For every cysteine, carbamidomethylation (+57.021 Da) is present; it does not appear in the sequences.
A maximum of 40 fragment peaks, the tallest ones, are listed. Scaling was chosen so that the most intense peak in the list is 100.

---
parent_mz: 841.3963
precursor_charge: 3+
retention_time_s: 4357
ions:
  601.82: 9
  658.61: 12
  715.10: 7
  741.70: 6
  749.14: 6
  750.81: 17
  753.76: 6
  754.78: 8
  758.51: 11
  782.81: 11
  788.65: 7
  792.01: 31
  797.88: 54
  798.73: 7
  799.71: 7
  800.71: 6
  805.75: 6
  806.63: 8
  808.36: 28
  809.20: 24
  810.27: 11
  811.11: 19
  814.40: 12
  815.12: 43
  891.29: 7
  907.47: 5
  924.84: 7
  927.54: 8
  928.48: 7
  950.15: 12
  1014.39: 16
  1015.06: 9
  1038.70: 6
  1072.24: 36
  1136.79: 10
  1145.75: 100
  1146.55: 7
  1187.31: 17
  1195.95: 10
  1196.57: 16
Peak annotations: {"y8": 907.47, "b10(2+)": 601.82, "b11(2+) +L": 658.61, "b13(2+) +GQ": 750.81, "b14(2+) +D": 808.36, "b17(2+) +GPE": 950.15, "b18(2+) +E": 1014.39, "b19(2+) +D": 1072.24, "b20(2+) +F": 1145.75, "b21(2+) +T": 1195.95, "b21(3+)": 797.88, "b20-18(2+)": 1136.79, "b21-18(2+)": 1187.31}
Rank 1: KRNVPSYNQDLGQDGPEEDFTI (fairly confident)
Elemental formula: C108H164N30O40
Intensity explained: 52%
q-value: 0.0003
From protein: Serglycin (SRGN, A0AAF6DMB7)
Location: 130-151
Observed mass: 2521.167 Da

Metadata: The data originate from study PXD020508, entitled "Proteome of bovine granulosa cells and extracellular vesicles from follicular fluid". Organism(s): Bos taurus. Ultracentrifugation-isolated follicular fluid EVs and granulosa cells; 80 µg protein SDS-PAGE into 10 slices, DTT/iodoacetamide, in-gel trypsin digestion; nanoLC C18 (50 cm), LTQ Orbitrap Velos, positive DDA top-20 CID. Sample details: material: follicular fluid extracellular vesicles; setting: small antral follicles 3-6 mm; extract: SDS-PAGE 10 bands, in-gel trypsin digest. Peptides were produced with trypsin as the protease. Source instrument: LTQ Orbitrap Velos. Fragments were measured at unit resolution, so match them within 0.5 m/z.